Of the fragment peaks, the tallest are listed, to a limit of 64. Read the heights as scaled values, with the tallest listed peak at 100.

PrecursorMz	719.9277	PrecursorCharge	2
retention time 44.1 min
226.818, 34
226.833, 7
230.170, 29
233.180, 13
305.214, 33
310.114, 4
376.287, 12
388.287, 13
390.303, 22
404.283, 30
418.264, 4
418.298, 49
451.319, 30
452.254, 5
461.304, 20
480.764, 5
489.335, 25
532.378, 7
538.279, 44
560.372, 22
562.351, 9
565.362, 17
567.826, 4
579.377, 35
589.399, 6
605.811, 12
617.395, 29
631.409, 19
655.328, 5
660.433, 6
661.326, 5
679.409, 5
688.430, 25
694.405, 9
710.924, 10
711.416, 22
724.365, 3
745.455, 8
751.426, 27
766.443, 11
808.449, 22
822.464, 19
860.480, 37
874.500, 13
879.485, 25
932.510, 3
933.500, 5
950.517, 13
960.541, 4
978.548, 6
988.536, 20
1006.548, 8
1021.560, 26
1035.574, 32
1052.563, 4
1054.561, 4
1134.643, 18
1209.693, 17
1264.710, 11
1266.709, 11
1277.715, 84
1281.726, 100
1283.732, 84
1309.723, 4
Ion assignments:
451.32 y1 +K[TMTpro]
565.36 y2 +N
694.41 y3 +E
751.43 y4 +G
808.45 y5 +G
879.49 y6 +A
978.55 y7 +V
1035.57 y8 +G
404.28 b1 +[TMTpro]-V
461.30 b2 +G
560.37 b3 +V
631.41 b4 +A
688.43 b5 +G
745.46 b6 +G
874.50 b7 +E
988.54 b8 +N
960.54 y7-H2O
376.29 a1
532.38 a3
660.43 a5
710.92 parent-H2O 2+
711.42 parent-NH3 2+
305.21 cleaved tag
Plausible peptides:
#1 [TMTpro]-VGVAGGENK[TMTpro] [99%]
Modifications: a TMTpro tag on the N-terminus and a TMTpro tag on K9 | Chemical formula: C50[13C]14H109N13[15N]4O19 | Monoisotopic mass: 1437.8437 Da | Mass error: -2.0 ppm | Matched intensity: 34% | Bonds covered: 8 of 8 | Observed mass: 1437.841 Da | Order taken from the database: none
Looks chimeric with: [TMTpro]-LAQAGDQK[TMTpro]/2 at m/z 719.93, with b2 489.34, y2 579.38, b3 617.40, y5 822.46, b6 860.48, y6 950.52, y7 1021.56

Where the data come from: The protease here was trypsin. Which instrument? Orbitrap Fusion Lumos.